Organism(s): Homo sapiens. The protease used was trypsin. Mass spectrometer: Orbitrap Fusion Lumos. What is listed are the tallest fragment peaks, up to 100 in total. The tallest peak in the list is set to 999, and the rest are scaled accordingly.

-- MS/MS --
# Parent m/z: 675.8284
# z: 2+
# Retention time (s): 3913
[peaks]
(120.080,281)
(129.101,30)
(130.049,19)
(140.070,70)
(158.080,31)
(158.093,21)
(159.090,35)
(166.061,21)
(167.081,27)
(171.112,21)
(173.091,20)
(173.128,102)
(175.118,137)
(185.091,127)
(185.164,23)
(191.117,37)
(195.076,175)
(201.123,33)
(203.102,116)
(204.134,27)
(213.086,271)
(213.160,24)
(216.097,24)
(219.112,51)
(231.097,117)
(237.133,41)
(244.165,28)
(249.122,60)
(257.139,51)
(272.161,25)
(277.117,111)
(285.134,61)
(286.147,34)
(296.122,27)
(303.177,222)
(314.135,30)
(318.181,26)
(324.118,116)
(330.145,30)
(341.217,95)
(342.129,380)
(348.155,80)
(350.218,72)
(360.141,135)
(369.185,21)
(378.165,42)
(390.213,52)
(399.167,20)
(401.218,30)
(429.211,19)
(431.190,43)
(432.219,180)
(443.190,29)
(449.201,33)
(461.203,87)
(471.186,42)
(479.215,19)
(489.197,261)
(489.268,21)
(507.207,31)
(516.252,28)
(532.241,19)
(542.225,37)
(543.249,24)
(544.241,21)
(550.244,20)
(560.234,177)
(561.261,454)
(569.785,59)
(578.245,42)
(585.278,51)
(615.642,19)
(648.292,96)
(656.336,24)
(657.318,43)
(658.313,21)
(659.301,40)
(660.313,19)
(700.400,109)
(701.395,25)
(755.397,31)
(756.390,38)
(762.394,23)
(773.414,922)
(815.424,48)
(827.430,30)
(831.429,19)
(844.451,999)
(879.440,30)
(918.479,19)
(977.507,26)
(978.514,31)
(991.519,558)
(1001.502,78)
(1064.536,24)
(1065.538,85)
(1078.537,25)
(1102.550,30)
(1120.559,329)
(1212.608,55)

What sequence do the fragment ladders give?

Neutral precursor mass: 1349.642 Da, from m/z 675.8284 at charge 2+.

In the y series, reading runs from the C-terminus and begins at water plus a proton (19.018):
y1 175.118: +156.100 = R
y2 303.177: +128.059 = Q
y3 432.219: +129.042 = E
y4 561.261: +129.042 = E
y6 773.414: +212.153 = possibly L/I + V (order not shown)
y7 844.451: +71.037 = A
y8 991.519: +147.068 = F
y9 1120.559: +129.040 = E
Gap from the last y ion to MH+: 230.09 = possibly E + T, or M + V (order not shown)

b ladder (N-terminus first), start = proton (1.007):
b2 231.097: +230.090 = possibly E + T, or M + V (order not shown)
b3 360.141: +129.044 = E
b4 507.207: +147.066 = F
b5 578.245: +71.038 = A

Together the steps give [230.090 Da]EFA[212.153 Da]EEQR, with each open stretch written as its mass.

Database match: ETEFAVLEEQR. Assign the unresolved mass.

Gap 230.090 -> ET (230.090)
Gap 212.153 -> VL (212.152)
Whole peptide: calculated 1349.646 Da, measured 1349.642.

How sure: 99%
Assignments: y1 175.118, y2 303.177, y3 432.219, y4 561.261, y6 773.414, y7 844.451, y8 991.519, y9 1120.559, b2 231.097, b3 360.141, b4 507.207, b5 578.245, y1-NH3 158.093, y2-NH3 286.147, y4-H2O 543.249, y5-H2O 656.336, y5-NH3 657.318, y6-H2O 755.397, y6-NH3 756.390, y7-NH3 827.430, y9-H2O 1102.550, b2-H2O 213.086, b3-H2O 342.129, b4-H2O 489.197, b5-H2O 560.234, b6-H2O 659.301, a2 203.102, a4 479.215, internal AV 171.112, internal VL-CO 185.164, internal FA-CO 191.117, internal VL 213.160, internal FA 219.112, internal EF-CO 249.122, internal EF 277.117, internal FAV 318.181, internal EFA-H2O 330.145, internal EFA 348.155, internal TEF 378.165, internal TEFA 449.201, imm. F 120.080